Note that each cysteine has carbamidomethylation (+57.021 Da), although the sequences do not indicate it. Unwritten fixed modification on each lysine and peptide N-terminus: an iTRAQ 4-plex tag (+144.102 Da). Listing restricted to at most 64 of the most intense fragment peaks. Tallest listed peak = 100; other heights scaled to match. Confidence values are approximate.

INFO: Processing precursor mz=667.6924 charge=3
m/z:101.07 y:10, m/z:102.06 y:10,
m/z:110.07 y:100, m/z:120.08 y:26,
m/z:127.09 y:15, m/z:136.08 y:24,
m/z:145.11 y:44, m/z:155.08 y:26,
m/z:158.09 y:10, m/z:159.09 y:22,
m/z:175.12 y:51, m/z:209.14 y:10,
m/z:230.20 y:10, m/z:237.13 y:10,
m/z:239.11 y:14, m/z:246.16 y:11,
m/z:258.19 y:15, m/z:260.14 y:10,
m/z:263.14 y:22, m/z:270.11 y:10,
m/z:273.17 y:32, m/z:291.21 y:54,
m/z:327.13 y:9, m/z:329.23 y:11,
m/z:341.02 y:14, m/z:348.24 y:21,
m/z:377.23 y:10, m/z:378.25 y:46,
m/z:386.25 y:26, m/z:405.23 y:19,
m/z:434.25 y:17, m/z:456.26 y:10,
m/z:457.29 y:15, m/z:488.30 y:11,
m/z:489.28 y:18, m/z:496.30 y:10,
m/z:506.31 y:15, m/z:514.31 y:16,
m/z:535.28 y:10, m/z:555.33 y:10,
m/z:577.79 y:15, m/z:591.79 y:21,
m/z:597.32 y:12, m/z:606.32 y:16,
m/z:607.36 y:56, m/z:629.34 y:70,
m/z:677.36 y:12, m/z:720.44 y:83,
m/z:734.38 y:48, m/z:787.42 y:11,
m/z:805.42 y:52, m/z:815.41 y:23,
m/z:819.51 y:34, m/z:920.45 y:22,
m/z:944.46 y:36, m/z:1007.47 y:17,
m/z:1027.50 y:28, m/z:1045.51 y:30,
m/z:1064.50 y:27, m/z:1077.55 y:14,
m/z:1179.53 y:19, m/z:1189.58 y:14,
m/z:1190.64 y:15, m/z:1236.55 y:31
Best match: QIQDWETHVLTQSK
Est. probability: 99%
Competing matches: none found
Mods: only the fixed ones
Molecular formula: C83[13C]6H141N23[15N]2O27
Calculated monoisotopic mass: 2000.0571 Da
Mass error: -0.9 ppm
Matched intensity: 55%
Measured neutral mass: 2000.055 Da
Order taken from the database: none
Assignments: y1 = 291.21, y2 = 378.25, y3 = 506.31, y4 = 607.36, y5 = 720.44, y6 = 819.51, b1 = 273.17, b2 = 386.25, b3 = 514.31, b4 = 629.34, b5 = 815.41, b6 = 944.46, b7 = 1045.51, b8²⁺ = 591.79, y3-H2O = 488.30, y3-NH3 = 489.28, b3-H2O = 496.30, b7-H2O = 1027.50, a5 = 787.42, int. HV-CO = 209.14, int. HV = 237.13, int. TH = 239.11, immonium Q = 101.07, immonium E = 102.06, immonium H = 110.07, immonium W = 159.09, tag ion = 145.11

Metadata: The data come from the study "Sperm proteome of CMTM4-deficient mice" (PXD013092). Organism of origin: Mus musculus. The sample: material: sperm; itraq mix: Cmtm4 knockout and wild type. Proteins were cut into peptides with trypsin. Note that the instrument was Q Exactive.